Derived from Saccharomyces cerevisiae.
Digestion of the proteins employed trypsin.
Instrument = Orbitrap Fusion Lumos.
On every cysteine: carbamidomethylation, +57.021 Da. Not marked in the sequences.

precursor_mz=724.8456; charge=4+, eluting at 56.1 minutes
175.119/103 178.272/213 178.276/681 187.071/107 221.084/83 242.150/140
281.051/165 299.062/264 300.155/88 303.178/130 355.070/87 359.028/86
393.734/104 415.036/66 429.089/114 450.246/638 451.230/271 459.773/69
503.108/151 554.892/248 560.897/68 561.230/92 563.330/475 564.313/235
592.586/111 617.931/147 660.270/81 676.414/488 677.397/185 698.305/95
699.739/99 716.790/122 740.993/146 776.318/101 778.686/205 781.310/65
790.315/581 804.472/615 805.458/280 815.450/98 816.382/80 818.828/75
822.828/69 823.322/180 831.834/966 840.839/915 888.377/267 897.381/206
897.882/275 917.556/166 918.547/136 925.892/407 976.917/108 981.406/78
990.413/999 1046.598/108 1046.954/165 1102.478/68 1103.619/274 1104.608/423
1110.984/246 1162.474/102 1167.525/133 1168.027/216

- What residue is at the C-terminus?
  R, that is, arginine.

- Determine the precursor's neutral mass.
  2895.353 Da, the result of (m/z minus 1.00728) times 4.

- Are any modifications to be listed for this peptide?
  None.

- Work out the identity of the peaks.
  {"175.119": "y1", "303.178": "y2", "450.246": "y3", "563.330": "y4", "676.414": "y5", "804.472": "y6", "917.556": "y7", "1046.598": "y8", "1103.619": "y9", "1162.474": "b10", "790.315": "b14^2", "840.839": "b15^2", "560.897": "b15^3", "897.381": "b16^2", "925.892": "b17^2", "990.413": "b18^2", "1046.954": "b19^2", "698.305": "b19^3", "1110.984": "b20^2", "740.993": "b20^3", "1167.525": "b21^2", "778.686": "b21^3", "816.382": "b22^3", "716.790": "b13-H2O^2", "781.310": "b14-H2O^2", "831.834": "b15-H2O^2", "888.377": "b16-H2O^2", "981.406": "b18-H2O^2", "1102.478": "b20-NH3^2", "187.071": "int. GE", "242.150": "int. IQ", "300.155": "int. IGE", "561.230": "b15^3+i", "897.882": "b16^2+i", "1168.027": "b21^2+i"}

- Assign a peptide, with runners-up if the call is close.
  VEDHDVHSNESSNETIGEIQLLFQR
Match probability: 0.99